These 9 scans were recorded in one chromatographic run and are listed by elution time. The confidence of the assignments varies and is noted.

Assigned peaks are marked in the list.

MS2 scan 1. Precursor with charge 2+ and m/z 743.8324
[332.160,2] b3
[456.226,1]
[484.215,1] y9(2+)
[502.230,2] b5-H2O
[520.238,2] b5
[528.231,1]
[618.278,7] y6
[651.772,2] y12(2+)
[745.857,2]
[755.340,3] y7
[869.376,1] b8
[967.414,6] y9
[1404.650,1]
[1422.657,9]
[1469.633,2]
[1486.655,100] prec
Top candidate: AIM[Oxidation]TSPDHPSGSDR
Match probability: 0.90
Formula: C59H95N19O24S
Source protein: 3-deoxy-manno-octulosonate cytidylyltransferase (kdsB, B2ULW9)
Residues: 72-85

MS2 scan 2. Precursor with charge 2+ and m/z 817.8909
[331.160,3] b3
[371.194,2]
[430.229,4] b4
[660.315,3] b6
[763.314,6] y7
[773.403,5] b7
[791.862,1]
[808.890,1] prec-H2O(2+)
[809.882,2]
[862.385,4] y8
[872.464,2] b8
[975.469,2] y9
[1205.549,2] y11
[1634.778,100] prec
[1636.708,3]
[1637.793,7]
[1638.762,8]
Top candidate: SKDVTEIVNAC[Carbamidomethyl]DAGR
Match probability: 0.90
Formula: C65H111N21O26S
Source protein: DNA topoisomerase (Amuc_0898, B2UQJ6)
Residues: 100-114

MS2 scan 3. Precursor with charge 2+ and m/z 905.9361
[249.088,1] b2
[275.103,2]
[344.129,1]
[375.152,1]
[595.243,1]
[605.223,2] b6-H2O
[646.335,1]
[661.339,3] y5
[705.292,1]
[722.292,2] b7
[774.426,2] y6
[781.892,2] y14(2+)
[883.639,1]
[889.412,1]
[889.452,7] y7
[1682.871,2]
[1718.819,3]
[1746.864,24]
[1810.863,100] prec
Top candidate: M[Oxidation]TSSEAVSIDLNRPM[Oxidation]K
Match probability: 0.90
Formula: C73H127N21O28S2
Source protein: Fumarate hydratase class I (Amuc_2144, B2UPS4)
Residues: 352-367

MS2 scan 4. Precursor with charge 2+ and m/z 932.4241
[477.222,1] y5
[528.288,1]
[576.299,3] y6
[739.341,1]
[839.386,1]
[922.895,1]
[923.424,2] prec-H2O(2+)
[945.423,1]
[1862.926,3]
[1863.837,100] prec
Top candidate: TSGMTDKYQFEVSADGK
Match probability: 0.60

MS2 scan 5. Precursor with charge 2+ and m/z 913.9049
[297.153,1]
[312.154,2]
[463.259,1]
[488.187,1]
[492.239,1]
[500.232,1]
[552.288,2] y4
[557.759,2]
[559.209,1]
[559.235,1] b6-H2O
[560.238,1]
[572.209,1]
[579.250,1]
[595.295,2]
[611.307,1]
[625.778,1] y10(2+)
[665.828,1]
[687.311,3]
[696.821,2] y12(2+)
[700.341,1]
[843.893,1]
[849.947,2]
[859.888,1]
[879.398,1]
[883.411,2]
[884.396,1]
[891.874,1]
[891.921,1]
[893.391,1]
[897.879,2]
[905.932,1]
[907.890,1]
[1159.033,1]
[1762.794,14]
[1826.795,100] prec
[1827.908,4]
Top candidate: TMMAAAHM[Oxidation]DEIGFMVR
Match probability: 0.55

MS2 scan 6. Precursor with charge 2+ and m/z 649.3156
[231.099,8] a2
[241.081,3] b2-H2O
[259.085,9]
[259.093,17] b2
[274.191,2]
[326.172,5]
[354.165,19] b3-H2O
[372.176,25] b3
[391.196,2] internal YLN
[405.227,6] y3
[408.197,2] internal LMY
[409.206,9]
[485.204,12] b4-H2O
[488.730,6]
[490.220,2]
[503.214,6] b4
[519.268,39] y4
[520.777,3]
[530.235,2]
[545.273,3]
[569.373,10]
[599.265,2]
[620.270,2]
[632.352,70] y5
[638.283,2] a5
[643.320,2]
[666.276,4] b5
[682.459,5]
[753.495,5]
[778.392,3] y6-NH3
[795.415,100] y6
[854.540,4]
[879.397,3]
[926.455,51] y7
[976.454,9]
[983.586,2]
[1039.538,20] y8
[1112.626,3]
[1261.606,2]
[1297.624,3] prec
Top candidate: EELMYLNMVR
Match probability: 0.99
Formula: C56H92N14O17S2
Source protein: Glycosyl hydrolase family 109 protein 1 (Amuc_0017, B2UL75)
Residues: 210-219
Further peaks fit a co-eluting peptide: SVEETALPLLAR (2+), giving y5 569.373, y6 682.459, y7 753.495, y8 854.540, y9 983.586, y10 1112.626

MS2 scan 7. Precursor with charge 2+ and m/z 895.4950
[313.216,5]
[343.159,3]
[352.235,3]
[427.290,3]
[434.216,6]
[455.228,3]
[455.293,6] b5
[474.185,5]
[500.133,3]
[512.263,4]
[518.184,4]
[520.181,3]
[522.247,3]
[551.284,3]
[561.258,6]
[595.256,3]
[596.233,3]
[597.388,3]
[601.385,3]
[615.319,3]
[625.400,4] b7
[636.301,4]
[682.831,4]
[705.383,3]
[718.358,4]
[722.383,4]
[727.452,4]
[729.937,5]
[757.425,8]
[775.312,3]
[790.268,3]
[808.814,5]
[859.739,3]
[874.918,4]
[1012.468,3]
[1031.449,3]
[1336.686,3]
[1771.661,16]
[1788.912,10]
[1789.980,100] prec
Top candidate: KAIAAGITPIFC[Carbamidomethyl]IGETK
Match probability: 0.60

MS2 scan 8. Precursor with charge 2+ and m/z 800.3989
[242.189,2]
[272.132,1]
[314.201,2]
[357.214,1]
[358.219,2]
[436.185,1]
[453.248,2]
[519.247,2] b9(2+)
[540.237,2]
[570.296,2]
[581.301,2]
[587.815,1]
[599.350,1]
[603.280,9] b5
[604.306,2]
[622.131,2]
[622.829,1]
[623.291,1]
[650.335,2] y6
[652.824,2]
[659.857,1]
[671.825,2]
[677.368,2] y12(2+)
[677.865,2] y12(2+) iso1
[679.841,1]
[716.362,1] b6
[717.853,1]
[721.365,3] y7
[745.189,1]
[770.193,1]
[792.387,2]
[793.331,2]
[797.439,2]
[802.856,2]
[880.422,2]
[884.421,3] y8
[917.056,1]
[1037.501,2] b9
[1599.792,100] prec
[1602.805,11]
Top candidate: DMLKDLYASISESK
Match probability: 0.90
Formula: C69H114N16O25S
Source protein: Uncharacterized protein (Amuc_0126, B2ULS6)
Residues: 452-465

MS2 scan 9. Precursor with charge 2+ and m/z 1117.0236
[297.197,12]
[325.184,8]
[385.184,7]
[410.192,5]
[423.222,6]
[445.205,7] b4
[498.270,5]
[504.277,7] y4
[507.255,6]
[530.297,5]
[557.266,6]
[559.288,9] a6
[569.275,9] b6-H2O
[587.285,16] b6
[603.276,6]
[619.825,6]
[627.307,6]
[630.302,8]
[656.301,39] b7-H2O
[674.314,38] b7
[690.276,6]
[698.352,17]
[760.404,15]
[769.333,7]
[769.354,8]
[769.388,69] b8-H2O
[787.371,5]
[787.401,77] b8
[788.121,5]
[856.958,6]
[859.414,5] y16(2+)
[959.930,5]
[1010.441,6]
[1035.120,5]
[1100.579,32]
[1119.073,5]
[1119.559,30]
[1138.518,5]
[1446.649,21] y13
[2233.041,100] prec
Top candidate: AMLEAASLPQDMDDAGLLM[Oxidation]PK
Match probability: 0.85
Close rivals: AMLEAASLPQDM[Oxidation]DDAGLLMPK [0.05]
Localization is not certain.
Formula: C94H157N23O33S3
Source protein: Catalase (Amuc_2070, B2UPA8)
Residues: 701-721

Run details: The sample was taken from Akkermansia muciniphila ATCC BAA-835. Cleavage enzyme: trypsin. Instrument | timsTOF Pro.